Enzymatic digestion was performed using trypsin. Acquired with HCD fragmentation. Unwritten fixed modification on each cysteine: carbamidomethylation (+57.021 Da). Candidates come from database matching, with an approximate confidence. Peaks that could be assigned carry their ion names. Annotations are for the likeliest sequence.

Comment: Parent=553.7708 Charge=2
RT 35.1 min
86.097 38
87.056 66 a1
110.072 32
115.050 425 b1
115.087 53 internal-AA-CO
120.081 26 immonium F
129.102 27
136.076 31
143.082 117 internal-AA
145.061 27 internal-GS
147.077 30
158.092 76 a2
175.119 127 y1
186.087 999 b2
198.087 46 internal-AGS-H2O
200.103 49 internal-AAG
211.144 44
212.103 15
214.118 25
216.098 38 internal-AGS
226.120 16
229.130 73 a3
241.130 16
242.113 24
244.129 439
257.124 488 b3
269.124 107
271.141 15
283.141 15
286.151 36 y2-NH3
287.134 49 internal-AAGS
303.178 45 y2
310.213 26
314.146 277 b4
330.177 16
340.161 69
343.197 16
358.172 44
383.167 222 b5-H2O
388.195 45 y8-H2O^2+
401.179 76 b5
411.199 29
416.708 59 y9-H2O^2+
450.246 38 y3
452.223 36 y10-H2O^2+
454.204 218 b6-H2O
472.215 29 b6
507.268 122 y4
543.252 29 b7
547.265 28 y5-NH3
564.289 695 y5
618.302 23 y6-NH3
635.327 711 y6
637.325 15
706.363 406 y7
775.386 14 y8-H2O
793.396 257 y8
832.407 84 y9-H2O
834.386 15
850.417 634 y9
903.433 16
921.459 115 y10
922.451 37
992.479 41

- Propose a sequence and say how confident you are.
  (+43.01)-AAAGSAAGGFQR (prob. 0.99)

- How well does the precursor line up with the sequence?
  The calculated m/z is 553.7705, so the error is +0.5 ppm.